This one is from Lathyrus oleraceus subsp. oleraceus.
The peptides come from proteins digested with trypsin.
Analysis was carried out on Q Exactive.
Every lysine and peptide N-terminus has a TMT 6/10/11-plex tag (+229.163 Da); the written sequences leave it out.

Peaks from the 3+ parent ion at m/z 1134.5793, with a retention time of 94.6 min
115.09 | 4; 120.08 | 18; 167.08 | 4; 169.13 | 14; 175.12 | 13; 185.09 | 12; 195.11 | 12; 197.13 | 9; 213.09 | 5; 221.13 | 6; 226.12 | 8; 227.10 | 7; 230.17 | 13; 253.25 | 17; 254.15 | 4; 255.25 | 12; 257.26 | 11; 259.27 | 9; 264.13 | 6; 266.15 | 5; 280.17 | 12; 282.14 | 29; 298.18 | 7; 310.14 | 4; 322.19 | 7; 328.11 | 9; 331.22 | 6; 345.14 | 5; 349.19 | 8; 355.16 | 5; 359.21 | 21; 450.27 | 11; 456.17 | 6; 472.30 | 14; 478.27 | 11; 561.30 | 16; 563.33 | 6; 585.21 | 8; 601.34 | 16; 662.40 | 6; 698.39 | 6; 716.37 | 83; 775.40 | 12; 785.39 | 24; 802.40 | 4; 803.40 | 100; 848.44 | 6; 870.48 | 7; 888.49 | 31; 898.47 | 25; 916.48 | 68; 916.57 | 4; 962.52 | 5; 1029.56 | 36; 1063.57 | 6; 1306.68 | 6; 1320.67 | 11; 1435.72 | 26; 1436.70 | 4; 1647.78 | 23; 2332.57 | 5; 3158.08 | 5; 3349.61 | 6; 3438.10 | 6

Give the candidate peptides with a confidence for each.
ELEDSIIPPSPVTFPDDQETWNVQLFR
Assignment confidence: confident
Competing matches: none close

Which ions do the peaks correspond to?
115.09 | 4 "?"; 120.08 | 18 "immonium F"; 167.08 | 4 "internal PS-H2O"; 169.13 | 14 "internal PV-CO"; 175.12 | 13 "y(1)"; 185.09 | 12 "internal PS"; 195.11 | 12 "internal PP"; 197.13 | 9 "internal PV"; 213.09 | 5 "internal PD"; 221.13 | 6 "?"; 226.12 | 8 "?"; 227.10 | 7 "?"; 230.17 | 13 "tag ion"; 253.25 | 17 "?"; 254.15 | 4 "?"; 255.25 | 12 "?"; 257.26 | 11 "?"; 259.27 | 9 "?"; 264.13 | 6 "internal PPS-H2O"; 266.15 | 5 "?"; 280.17 | 12 "internal PVT-H2O"; 282.14 | 29 "internal PPS"; 298.18 | 7 "internal PVT"; 310.14 | 4 "?"; 322.19 | 7 "y(2)"; 328.11 | 9 "internal PDD"; 331.22 | 6 "a(1)"; 345.14 | 5 "?"; 349.19 | 8 "?"; 355.16 | 5 "?"; 359.21 | 21 "b(1)"; 450.27 | 11 "?"; 456.17 | 6 "internal PDDQ"; 472.30 | 14 "b(2)"; 478.27 | 11 "internal PPSPV"; 561.30 | 16 "?"; 563.33 | 6 "y(4)"; 585.21 | 8 "internal PDDQE"; 601.34 | 16 "b(3)"; 662.40 | 6 "y(5)"; 698.39 | 6 "?"; 716.37 | 83 "b(4)"; 775.40 | 12 "a(5)"; 785.39 | 24 "b(5)-H2O"; 802.40 | 4 "?"; 803.40 | 100 "b(5)"; 848.44 | 6 "?"; 870.48 | 7 "?"; 888.49 | 31 "a(6)"; 898.47 | 25 "b(6)-H2O"; 916.48 | 68 "b(6)"; 916.57 | 4 "?"; 962.52 | 5 "y(7)"; 1029.56 | 36 "b(7)"; 1063.57 | 6 "y(8)"; 1306.68 | 6 "?"; 1320.67 | 11 "y(10)"; 1435.72 | 26 "?"; 1436.70 | 4 "?"; 1647.78 | 23 "y(13)"; 2332.57 | 5 "?"; 3158.08 | 5 "?"; 3349.61 | 6 "?"; 3438.10 | 6 "?"

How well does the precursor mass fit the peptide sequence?
The calculated m/z equals 1134.5749; accordingly, the error equals +3.8 ppm.

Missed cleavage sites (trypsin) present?
No site was missed.

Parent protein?
Phospholipase D (KIW84_077038, A0A9D5A072, Pisum sativum), residues 441 to 467.

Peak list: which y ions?
y1, y2, y4, y5, y7, y8, y10 and y13.